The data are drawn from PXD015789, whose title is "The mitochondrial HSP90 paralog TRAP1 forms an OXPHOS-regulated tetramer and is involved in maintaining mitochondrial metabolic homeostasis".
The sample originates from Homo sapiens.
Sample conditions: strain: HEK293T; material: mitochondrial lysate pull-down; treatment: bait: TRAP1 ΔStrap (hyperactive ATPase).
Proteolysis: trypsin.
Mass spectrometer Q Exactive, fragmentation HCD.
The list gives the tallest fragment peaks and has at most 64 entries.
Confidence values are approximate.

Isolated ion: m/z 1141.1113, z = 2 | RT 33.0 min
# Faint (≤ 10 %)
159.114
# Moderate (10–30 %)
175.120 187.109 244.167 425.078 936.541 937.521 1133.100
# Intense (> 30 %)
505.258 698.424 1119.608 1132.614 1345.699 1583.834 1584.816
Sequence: VTLRLDTHPAMVTVLEMGAAR
How sure: 60%
Alternatives: other, probability 40%
Fragment matches:
y1 175.12
y5 505.26
b6 698.42
b8 936.54
p-NH3(2+) 1132.61
y13 1345.70
y15 1583.83